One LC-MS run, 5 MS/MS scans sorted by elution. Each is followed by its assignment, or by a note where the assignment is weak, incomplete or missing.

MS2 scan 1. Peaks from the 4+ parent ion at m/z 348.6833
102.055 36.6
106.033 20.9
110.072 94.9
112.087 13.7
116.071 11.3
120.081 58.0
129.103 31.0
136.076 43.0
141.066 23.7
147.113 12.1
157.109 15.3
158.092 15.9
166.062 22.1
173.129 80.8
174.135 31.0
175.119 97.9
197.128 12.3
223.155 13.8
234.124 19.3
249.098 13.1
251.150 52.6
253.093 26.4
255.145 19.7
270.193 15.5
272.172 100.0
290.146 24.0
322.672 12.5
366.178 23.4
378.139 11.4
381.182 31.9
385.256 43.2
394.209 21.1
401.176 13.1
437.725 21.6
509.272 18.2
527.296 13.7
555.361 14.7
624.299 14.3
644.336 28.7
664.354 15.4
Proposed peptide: unknown

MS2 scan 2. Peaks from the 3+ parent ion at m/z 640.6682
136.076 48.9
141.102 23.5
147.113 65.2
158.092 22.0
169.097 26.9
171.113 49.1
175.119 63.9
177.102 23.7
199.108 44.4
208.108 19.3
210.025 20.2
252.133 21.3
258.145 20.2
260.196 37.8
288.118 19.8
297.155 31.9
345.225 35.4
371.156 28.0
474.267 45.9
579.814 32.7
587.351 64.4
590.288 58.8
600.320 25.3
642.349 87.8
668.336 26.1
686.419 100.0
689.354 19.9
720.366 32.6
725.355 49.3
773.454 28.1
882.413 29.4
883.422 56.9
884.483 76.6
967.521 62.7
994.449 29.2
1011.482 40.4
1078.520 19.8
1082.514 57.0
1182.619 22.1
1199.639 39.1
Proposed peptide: [Carbamidomethyl]-KTESAVSQMQSVIELGR (confidence 0.25); K[Carbamidomethyl]TESAVSQMQSVIELGR (confidence 0.10)
Marked peaks (best match):
136.076 48.9 ?
141.102 23.5 ?
147.113 65.2 ?
158.092 22.0 y1-NH3
169.097 26.9 ?
171.113 49.1 ?
175.119 63.9 y1
177.102 23.7 ?
199.108 44.4 ?
208.108 19.3 ?
210.025 20.2 ?
252.133 21.3 ?
258.145 20.2 int SAV
260.196 37.8 ?
288.118 19.8 int ESA
297.155 31.9 ?
345.225 35.4 y3
371.156 28.0 ?
474.267 45.9 y4
579.814 32.7 ?
587.351 64.4 y5
590.288 58.8 ?
600.320 25.3 ?
642.349 87.8 ?
668.336 26.1 ?
686.419 100.0 y6
689.354 19.9 ?
720.366 32.6 ?
725.355 49.3 ?
773.454 28.1 y7
882.413 29.4 ?
883.422 56.9 ?
884.483 76.6 y8-NH3
967.521 62.7 ?
994.449 29.2 ?
1011.482 40.4 ?
1078.520 19.8 ?
1082.514 57.0 ?
1182.619 22.1 ?
1199.639 39.1 ?

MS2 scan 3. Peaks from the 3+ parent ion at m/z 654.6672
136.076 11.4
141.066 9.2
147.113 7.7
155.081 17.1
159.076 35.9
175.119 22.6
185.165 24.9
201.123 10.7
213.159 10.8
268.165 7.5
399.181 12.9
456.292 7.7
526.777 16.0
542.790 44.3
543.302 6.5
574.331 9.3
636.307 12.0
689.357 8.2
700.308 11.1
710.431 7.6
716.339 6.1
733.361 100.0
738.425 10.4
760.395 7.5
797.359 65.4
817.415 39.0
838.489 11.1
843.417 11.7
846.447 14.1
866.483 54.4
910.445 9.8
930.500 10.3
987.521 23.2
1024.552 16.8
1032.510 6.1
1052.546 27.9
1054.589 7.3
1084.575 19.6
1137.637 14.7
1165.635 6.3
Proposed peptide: VLSRPNAQE[Carbamidomethyl]LPSM[Oxidation]YQR (confidence 0.90)
Marked peaks:
136.076 11.4 imm. Y
141.066 9.2 ?
147.113 7.7 ?
155.081 17.1 ?
159.076 35.9 ?
175.119 22.6 y1
185.165 24.9 a2
201.123 10.7 ?
213.159 10.8 b2
268.165 7.5 ?
399.181 12.9 y6++
456.292 7.7 b4
526.777 16.0 b9++
542.790 44.3 ?
543.302 6.5 ?
574.331 9.3 ?
636.307 12.0 y5-CH4SO
689.357 8.2 ?
700.308 11.1 y5
710.431 7.6 a7
716.339 6.1 ?
733.361 100.0 y6-CH4SO
738.425 10.4 b7
760.395 7.5 ?
797.359 65.4 y6
817.415 39.0 ?
838.489 11.1 a8
843.417 11.7 ?
846.447 14.1 y7-CH4SO
866.483 54.4 b8
910.445 9.8 y7
930.500 10.3 ?
987.521 23.2 ?
1024.552 16.8 a9
1032.510 6.1 y8-CH4SO
1052.546 27.9 b9
1054.589 7.3 ?
1084.575 19.6 ?
1137.637 14.7 a10
1165.635 6.3 b10

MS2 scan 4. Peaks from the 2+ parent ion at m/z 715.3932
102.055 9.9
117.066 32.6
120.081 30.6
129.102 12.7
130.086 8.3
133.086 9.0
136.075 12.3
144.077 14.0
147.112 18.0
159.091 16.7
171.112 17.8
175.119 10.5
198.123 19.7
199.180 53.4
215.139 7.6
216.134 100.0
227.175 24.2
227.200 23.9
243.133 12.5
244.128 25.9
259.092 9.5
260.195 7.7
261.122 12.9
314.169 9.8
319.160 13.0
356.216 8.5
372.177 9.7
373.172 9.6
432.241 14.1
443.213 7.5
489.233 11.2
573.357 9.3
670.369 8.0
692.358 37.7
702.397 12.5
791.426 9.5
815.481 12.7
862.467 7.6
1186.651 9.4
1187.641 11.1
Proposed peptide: [Carbamidomethyl]-SVEELLEAELLK (confidence 0.65)
Marked peaks:
102.055 9.9 imm. E
117.066 32.6 a1
120.081 30.6 ?
129.102 12.7 y1-H2O
130.086 8.3 y1-NH3
133.086 9.0 ?
136.075 12.3 ?
144.077 14.0 ?
147.112 18.0 y1
159.091 16.7 ?
171.112 17.8 ?
175.119 10.5 ?
198.123 19.7 ?
199.180 53.4 ?
215.139 7.6 ?
216.134 100.0 a2
227.175 24.2 ?
227.200 23.9 ?
243.133 12.5 ?
244.128 25.9 b2
259.092 9.5 ?
260.195 7.7 y2
261.122 12.9 ?
314.169 9.8 int LEA
319.160 13.0 ?
356.216 8.5 int ELL
372.177 9.7 int EEL
373.172 9.6 b3
432.241 14.1 ?
443.213 7.5 int LEAE
489.233 11.2 ?
573.357 9.3 y5
670.369 8.0 ?
692.358 37.7 ?
702.397 12.5 y6
791.426 9.5 ?
815.481 12.7 y7
862.467 7.6 ?
1186.651 9.4 y10
1187.641 11.1 ?

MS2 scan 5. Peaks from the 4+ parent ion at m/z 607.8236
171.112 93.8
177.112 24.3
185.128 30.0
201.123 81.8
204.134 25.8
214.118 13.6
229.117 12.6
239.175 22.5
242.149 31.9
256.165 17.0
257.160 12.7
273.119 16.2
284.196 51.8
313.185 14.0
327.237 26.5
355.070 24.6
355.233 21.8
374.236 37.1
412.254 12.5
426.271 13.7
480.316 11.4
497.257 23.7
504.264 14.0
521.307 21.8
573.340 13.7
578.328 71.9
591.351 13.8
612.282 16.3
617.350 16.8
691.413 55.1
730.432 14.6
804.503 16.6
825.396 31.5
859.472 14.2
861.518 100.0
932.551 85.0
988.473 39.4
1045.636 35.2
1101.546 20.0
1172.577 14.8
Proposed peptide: FGLALAVAGGVVNSALYNVDAGH[Carbamidomethyl]R (confidence 0.35)
Marked peaks:
171.112 93.8 ?
177.112 24.3 ?
185.128 30.0 ?
201.123 81.8 ?
204.134 25.8 ?
214.118 13.6 ?
229.117 12.6 ?
239.175 22.5 ?
242.149 31.9 ?
256.165 17.0 ?
257.160 12.7 ?
273.119 16.2 ?
284.196 51.8 ?
313.185 14.0 ?
327.237 26.5 ?
355.070 24.6 ?
355.233 21.8 ?
374.236 37.1 ?
412.254 12.5 ?
426.271 13.7 ?
480.316 11.4 ?
497.257 23.7 y4
504.264 14.0 ?
521.307 21.8 ?
573.340 13.7 b6
578.328 71.9 ?
591.351 13.8 ?
612.282 16.3 y5
617.350 16.8 ?
691.413 55.1 ?
730.432 14.6 ?
804.503 16.6 ?
825.396 31.5 y7
859.472 14.2 ?
861.518 100.0 ?
932.551 85.0 ?
988.473 39.4 ?
1045.636 35.2 ?
1101.546 20.0 y9
1172.577 14.8 y10

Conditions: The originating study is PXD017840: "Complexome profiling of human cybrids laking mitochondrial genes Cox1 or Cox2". Source species: Homo sapiens. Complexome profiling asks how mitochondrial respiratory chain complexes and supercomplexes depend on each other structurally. Proteolysis: trypsin. Fragmentation by HCD; spectra measured on Q Exactive.